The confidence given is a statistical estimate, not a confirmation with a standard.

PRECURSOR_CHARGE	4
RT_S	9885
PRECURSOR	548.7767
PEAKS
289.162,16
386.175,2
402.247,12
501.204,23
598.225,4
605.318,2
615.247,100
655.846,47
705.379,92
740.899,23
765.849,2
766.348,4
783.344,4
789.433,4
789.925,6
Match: RNDDNPAVTDRFELFIGGR
Confidence in the match: 99%
Next best: none close
Modifications: none
Chemical formula: C94H146N30O31
Theoretical neutral mass: 2191.0770 Da
Mass error: +0.3 ppm
Intensity explained: 97%
Bond coverage: 10 of 18
Neutral mass: 2191.078 Da
Residues whose order the peaks leave open: R1-D3, D10-E13, L14-F15, G17-R19
Peaks accounted for:
289.162 → y3
386.175 → b3
402.247 → y4
501.204 → b4
598.225 → b5-NH3
605.318 → y10(2+)
615.247 → b5
655.846 → y11(2+)
705.379 → y12(2+)
740.899 → y13(2+)
765.849 → b13(2+)
783.344 → b7
789.433 → y14(2+)

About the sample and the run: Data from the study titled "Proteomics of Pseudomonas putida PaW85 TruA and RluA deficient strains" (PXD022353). The sample comes from Pseudomonas putida KT2440. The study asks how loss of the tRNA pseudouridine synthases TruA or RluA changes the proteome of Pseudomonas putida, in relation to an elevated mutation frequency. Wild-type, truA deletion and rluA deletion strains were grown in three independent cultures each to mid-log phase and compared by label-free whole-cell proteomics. Recorded for this sample: strain: PaW85 (KT2440 isogenic); material: whole cells; genotype: wild type; medium: M9 glucose + casamino acids; time: mid-log phase. The digest was prepared with trypsin. Instrument for these spectra: LTQ Orbitrap XL.